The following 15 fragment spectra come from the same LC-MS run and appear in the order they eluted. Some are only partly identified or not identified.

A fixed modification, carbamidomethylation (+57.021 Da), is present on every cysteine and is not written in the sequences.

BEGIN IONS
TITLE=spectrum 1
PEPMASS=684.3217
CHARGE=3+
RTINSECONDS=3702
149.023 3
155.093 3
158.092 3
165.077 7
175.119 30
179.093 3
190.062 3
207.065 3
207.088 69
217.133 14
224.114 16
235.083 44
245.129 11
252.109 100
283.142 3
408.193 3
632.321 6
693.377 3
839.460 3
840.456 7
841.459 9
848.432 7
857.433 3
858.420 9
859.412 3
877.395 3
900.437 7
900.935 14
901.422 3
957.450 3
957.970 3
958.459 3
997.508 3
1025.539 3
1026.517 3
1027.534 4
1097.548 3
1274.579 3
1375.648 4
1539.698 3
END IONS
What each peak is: 175.119 = y_1 +R, 632.321 = y_4 +FYF, 858.420 = y_6 +PQ(+0.98), 900.437 = y_13 2+, 957.450 = y_14 2+ +N, 252.109 = b_2 +HN, 158.092 = y_1-NH3, 1274.579 = y_9-NH3, 1375.648 = y_10-NH3, 235.083 = b_2-NH3, 224.114 = a_2, 217.133 = internal PF-CO, 245.129 = internal PF, 408.193 = internal PFY, 900.935 = y_13 2+ isotope
Proposed peptide: HNPFYTNYRPQ(+0.98)FYFR
Est. probability: 0.70
Also possible: HNPFYTN(+0.98)YRPQFYFR (0.15)
Localization is not certain.
Protein: Elongation factor Tu (tuf, A0ACD4B3X4); Measured neutral mass: 2049.943 Da

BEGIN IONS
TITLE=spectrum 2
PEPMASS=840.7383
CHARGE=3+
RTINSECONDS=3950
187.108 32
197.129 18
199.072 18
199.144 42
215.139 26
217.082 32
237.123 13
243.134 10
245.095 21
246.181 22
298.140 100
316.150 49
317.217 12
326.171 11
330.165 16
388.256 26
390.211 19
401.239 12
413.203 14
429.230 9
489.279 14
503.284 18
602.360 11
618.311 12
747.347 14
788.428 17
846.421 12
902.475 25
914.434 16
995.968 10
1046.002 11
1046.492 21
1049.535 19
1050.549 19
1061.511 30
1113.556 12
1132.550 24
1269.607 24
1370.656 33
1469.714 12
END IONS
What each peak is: 246.181 = y_2 +VK, 317.217 = y_3 +A, 388.256 = y_4 +A, 503.284 = y_5 +D, 618.311 = y_6 +D, 747.347 = y_7 +E, 846.421 = y_8 +V, 1061.511 = y_10 +SQ, 1132.550 = y_11 +A, 1269.607 = y_12 +H, 1370.656 = y_13 +T, 1469.714 = y_14 +V, 914.434 = y_17 2+ +GN(+0.98)W, 995.968 = y_18 2+ +Y, 1046.492 = y_19 2+ +T, 187.108 = b_2 +VS, 316.150 = b_3 +E, 429.230 = b_4 +I, 298.140 = b_3-H2O, 401.239 = a_4, 197.129 = internal IT-H2O, 199.072 = internal SE-H2O, 215.139 = internal IT, 217.082 = internal SE, 243.134 = internal EI, 330.165 = internal SEI
Proposed peptide: VSEITYGN(+0.98)WVTHASQVEDDAAVK
Est. probability: 0.90
Monoisotopic mass: 2519.1816 Da; Bond coverage: 17 of 22; Measured neutral mass: 2519.193 Da

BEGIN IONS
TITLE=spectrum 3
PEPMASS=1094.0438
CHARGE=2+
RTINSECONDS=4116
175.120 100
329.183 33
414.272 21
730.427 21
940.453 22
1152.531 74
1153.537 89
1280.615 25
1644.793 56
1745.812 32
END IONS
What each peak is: 175.120 = y_1 +R, 940.453 = y_7, 1152.531 = y_9 +PD, 1280.615 = y_10 +K, 329.183 = b_4, 1153.537 = y_9 isotope
Proposed peptide: ASLGITTFDKPDYCVETLR isolated at M+1
Est. probability: 0.90
Monoisotopic mass: 2185.0725 Da; Bond coverage: 5 of 18; Measured neutral mass: 2186.073 Da (M+1 peak)

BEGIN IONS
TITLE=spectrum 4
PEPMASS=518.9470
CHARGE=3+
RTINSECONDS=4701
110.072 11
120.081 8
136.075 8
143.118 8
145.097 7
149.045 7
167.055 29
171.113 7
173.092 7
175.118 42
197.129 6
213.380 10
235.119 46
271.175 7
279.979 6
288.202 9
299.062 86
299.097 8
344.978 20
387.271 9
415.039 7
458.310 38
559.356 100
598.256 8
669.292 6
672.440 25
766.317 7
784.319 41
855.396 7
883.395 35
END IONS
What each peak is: 175.118 = y_1 +R, 288.202 = y_2 +L, 387.271 = y_3 +V, 458.310 = y_4 +A, 559.356 = y_5 +T, 672.440 = y_6 +I, 235.119 = b_2 +PH, 598.256 = b_5 +TFD, 669.292 = b_6 +A, 784.319 = b_7 +D, 883.395 = b_8 +V, 271.175 = y_2-NH3, 766.317 = b_7-H2O, 855.396 = a_8, 143.118 = internal AV-CO, 145.097 = internal TA-CO, 171.113 = internal AV, 173.092 = internal TA, 110.072 = Imm-H, 120.081 = Imm-F
Proposed peptide: PHTFDADVITAVLR
Est. probability: 0.99
Monoisotopic mass: 1553.8202 Da; Bond coverage: 10 of 13; Measured neutral mass: 1553.819 Da

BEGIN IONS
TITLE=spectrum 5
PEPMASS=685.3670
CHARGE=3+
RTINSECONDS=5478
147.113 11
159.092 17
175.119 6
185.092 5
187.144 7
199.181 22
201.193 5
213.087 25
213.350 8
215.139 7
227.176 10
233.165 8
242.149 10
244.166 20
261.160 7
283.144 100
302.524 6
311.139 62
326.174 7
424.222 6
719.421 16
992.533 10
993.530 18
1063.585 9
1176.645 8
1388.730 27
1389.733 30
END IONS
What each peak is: 147.113 = y_1 +K, 244.166 = y_2 +P, 719.421 = y_6, 992.533 = y_8 +SW, 1176.645 = y_10 +LA, 1388.730 = y_12 +PD, 311.139 = b_2 +YF, 424.222 = b_3 +I, 283.144 = a_2, 185.092 = internal PD-CO, 199.181 = internal II-CO, 213.087 = internal PD, 227.176 = internal II, 233.165 = internal FI-CO, 242.149 = internal IQ, 261.160 = internal FI, 326.174 = internal PDL, 159.092 = Imm-W, 993.530 = y_8 isotope, 1389.733 = y_12 isotope
Proposed peptide: YFIIQPDLASWGYRVPK isolated at M+1
Est. probability: 0.90
Also possible: YFIIQ(+0.98)PDLASWGYRVPK (0.05)
The 1 Da shift has two readings: isotope or deamidation.
Monoisotopic mass: 2052.0833 Da; Bond coverage: 8 of 16; Measured neutral mass: 2053.079 Da (M+1 peak)

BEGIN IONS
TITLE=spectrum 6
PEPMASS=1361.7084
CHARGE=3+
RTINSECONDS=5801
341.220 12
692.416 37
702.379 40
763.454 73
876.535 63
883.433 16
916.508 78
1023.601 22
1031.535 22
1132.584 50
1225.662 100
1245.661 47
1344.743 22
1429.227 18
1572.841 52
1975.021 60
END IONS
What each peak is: 702.379 = y_6, 916.508 = y_8 +TI, 1031.535 = y_9 +D, 1132.584 = y_10 +T, 1245.661 = y_11 +I, 1344.743 = y_12 +V, 1572.841 = y_14 +EV, 1975.021 = y_18, 1429.227 = y_26 2+, 692.416 = b_7, 763.454 = b_8 +A, 876.535 = b_9 +I, 1023.601 = b_10 +F, 1225.662 = b_12 +SD
Proposed peptide: VIVAATHAIFSDPASDRLQDSSIDEVVITDTIPLTESR isolated at M+1
Est. probability: 0.90
Monoisotopic mass: 4081.0855 Da; Bond coverage: 13 of 37; Measured neutral mass: 4082.103 Da (M+1 peak)

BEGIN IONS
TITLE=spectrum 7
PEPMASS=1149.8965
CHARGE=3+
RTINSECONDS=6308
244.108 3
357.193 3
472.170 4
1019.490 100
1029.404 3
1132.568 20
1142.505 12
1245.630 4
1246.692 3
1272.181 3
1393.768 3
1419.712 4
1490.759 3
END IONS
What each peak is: 1019.490 = y_9, 1132.568 = y_10 +I, 1419.712 = y_13 +SSL, 1490.759 = y_14 +A, 1029.404 = b_9, 1142.505 = b_10 +I
Proposed peptide: MANM(+15.99)DHAIEISEGDTVILASSLIPGNENAVYR isolated at M+1
Est. probability: 0.35
Also possible: M(+15.99)ANMDHAIEISEGDTVILASSLIPGNENAVYR isolated at M+1 (0.25)
Localization is not certain.
Measured neutral mass: 3446.668 Da (M+1 peak)

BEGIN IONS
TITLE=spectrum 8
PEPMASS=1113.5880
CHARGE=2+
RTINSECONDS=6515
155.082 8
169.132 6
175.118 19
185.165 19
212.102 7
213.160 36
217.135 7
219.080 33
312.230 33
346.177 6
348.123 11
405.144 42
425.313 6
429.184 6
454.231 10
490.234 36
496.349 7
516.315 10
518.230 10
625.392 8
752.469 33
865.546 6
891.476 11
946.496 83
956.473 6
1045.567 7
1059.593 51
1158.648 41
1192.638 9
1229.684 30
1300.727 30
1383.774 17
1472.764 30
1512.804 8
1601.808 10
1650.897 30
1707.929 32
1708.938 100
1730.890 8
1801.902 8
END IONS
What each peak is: 752.469 = y_8, 865.546 = y_9 +L, 1707.929 = y_17, 219.080 = b_2 +M(+15.99)A, 348.123 = b_3 +E, 405.144 = b_4 +G, 518.230 = b_5 +I, 155.082 = b_2-CH4SO, 454.231 = b_5-CH4SO, 490.234 = a_5, 1708.938 = y_17 isotope
Proposed peptide: M(+15.99)AEGIPVEGMESLLPAVAGPLK isolated at M+1
Est. probability: 0.75
Measured neutral mass: 2225.161 Da (M+1 peak)

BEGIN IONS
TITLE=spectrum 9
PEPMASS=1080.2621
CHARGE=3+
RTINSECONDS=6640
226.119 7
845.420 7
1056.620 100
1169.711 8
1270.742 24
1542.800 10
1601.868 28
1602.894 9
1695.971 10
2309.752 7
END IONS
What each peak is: 1056.620 = y_9, 1169.711 = y_10 +L, 1270.742 = y_11 +T, 1695.971 = y_16, 1542.800 = b_17, 226.119 = internal GAP
Proposed peptide: GSGNLGLVYAKPAEGGAPGASLTLPALSTLWLR isolated at M+1
Est. probability: 0.60
Measured neutral mass: 3237.764 Da (M+1 peak)

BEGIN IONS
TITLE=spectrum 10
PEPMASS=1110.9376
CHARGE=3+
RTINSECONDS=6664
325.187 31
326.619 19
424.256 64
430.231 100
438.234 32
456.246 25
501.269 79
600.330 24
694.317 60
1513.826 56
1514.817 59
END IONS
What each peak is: 430.231 = y_4, 501.269 = y_5 +A, 600.330 = y_6 +V, 1513.826 = y_15, 456.246 = b_5-H2O, 325.187 = internal PIN, 424.256 = internal PINV, 694.317 = internal PPENQQ, 1514.817 = y_15 isotope
Proposed peptide: TATLSIPINVLPPENQQPVFTGAEVIVAPGEK isolated at M+1
Est. probability: 0.35
Also possible: TATLSIPIN(+0.98)VLPPENQQPVFTGAEVIVAPGEK (0.10); TATLSIPINVLPPEN(+0.98)QQPVFTGAEVIVAPGEK (0.10)
The 1 Da shift has two readings: isotope or deamidation.
Measured neutral mass: 3329.791 Da (M+1 peak)

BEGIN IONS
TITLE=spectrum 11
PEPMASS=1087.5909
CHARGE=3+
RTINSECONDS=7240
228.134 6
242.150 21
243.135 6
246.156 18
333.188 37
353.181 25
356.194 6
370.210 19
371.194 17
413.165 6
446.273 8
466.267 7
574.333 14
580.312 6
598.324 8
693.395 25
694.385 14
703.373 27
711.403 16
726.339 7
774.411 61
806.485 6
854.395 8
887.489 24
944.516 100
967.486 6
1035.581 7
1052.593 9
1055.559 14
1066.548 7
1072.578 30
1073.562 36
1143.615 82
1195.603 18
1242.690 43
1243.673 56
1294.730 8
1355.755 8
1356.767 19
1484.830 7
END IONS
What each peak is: 246.156 = y_2 +AR, 333.188 = y_3 +S, 446.273 = y_4 +L, 574.333 = y_5 +Q, 703.373 = y_6 +E, 774.411 = y_7 +A, 887.489 = y_8 +I, 944.516 = y_9 +G, 1072.578 = y_10 +Q, 1143.615 = y_11 +A, 1242.690 = y_12 +V, 1355.755 = y_13 +L, 243.135 = b_2 +Q(+0.98)I, 371.194 = b_3 +Q, 598.324 = b_5 +LN, 711.403 = b_6 +I, 1052.593 = b_9 +LEV, 1294.730 = b_11 +KN, 1055.559 = y_10-NH3, 353.181 = b_3-H2O, 466.267 = b_4-H2O, 580.312 = b_5-H2O, 693.395 = b_6-H2O, 694.385 = b_6-NH3, 806.485 = b_7-H2O, 1035.581 = b_9-NH3, 228.134 = internal LN, 242.150 = internal IQ, 356.194 = internal QLN, 370.210 = internal AQGI, 413.165 = internal PEAD
Proposed peptide: Q(+0.98)IQLNILEVKNPEADAQLVAQGIAEQLSAR
Est. probability: 0.40
Also possible: QIQLN(+0.98)ILEVKNPEADAQLVAQGIAEQLSAR (0.30); QIQ(+0.98)LNILEVKNPEADAQLVAQGIAEQLSAR (0.25)
Localization is not certain.
Protein: 30S ribosomal protein S3 (rpsC, A0ACD4B4N2); Measured neutral mass: 3259.751 Da

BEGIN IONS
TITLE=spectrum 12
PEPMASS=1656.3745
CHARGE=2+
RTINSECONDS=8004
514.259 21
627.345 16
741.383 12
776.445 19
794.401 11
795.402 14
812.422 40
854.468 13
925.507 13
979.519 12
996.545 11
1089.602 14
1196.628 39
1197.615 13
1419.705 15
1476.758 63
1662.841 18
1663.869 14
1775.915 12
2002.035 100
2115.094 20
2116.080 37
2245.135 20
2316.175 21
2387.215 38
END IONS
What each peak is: 776.445 = y_7, 1089.602 = y_10 +LAE, 1419.705 = y_14, 1476.758 = y_15 +G, 1662.841 = y_16 +W, 1775.915 = y_17 +L, 2002.035 = y_19 +PE, 2115.094 = y_20 +L, 514.259 = b_6, 627.345 = b_7 +I, 741.383 = b_8 +N, 812.422 = b_9 +A, 925.507 = b_10 +L, 996.545 = b_11 +A, 1196.628 = b_13 +AE, 794.401 = b_9-H2O, 795.402 = b_9-NH3, 979.519 = b_11-NH3, 2116.080 = y_20 isotope
Proposed peptide: AASGQVINALAAELPELWGGSADLAESNLTTIK isolated at M+1
Est. probability: 0.80
Also possible: AASGQVINALAAQLPELWGGSADLAESNLTTIK isolated at M+2 (0.05)
Different peptides fit this precursor.
Measured neutral mass: 3310.734 Da (M+1 peak)

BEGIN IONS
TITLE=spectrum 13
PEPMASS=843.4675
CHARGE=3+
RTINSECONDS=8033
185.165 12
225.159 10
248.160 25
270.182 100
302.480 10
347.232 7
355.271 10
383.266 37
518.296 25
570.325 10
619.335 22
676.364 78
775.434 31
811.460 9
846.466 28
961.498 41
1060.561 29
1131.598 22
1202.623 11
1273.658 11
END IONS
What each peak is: 248.160 = y_2 +TK, 347.232 = y_3 +V, 270.182 = b_3 +AVV, 383.266 = b_4 +I, 811.460 = b_8, 355.271 = a_4
Proposed peptide: AVVILDEATAAALAEAVDAVGAGTVTK isolated at M+2
Est. probability: 0.60
Measured neutral mass: 2527.381 Da (M+2 peak)

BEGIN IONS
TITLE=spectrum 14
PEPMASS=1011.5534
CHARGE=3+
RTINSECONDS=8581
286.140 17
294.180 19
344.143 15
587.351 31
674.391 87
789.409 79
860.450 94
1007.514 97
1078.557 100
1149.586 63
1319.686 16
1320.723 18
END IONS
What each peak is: 587.351 = y_5, 294.180 = y_5 2+, 674.391 = y_6 +S, 789.409 = y_7 +D, 860.450 = y_8 +A, 1007.514 = y_9 +F, 1078.557 = y_10 +A, 1149.586 = y_11 +A, 1319.686 = y_13 +GL, 286.140 = internal SPT
Proposed peptide: GLELDLSAASELTPTLVGLAAFADSPTTIR isolated at M+3
Est. probability: 0.90
Monoisotopic mass: 3028.5968 Da; Bond coverage: 8 of 29; Measured neutral mass: 3031.638 Da (M+3 peak)

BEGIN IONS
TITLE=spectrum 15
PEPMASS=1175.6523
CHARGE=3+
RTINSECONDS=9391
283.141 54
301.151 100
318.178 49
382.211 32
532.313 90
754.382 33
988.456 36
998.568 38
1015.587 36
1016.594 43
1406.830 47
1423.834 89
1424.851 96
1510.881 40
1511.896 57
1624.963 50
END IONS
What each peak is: 318.178 = y_3 +NGK, 532.313 = y_5 +TI, 1015.587 = y_10, 1423.834 = y_14, 1510.881 = y_15 +S, 301.151 = b_3 +AQT, 998.568 = y_10-NH3, 1406.830 = y_14-NH3, 283.141 = b_3-H2O, 382.211 = b_4-H2O, 1016.594 = y_10 isotope, 1511.896 = y_15 isotope
Proposed peptide: AQTVSTTAIDPTVAAGAAQFLSPVVLGLQ(+0.98)ALTINGK
Est. probability: 0.55
Measured neutral mass: 3523.935 Da

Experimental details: The sample was prepared from Microbacterium sp. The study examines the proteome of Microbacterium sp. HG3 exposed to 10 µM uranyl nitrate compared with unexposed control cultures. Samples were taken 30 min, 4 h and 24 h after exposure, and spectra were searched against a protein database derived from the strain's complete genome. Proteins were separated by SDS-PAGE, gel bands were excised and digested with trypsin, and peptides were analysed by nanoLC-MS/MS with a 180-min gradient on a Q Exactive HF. Proteins were proteolysed with trypsin. The instrument used was Q Exactive HF.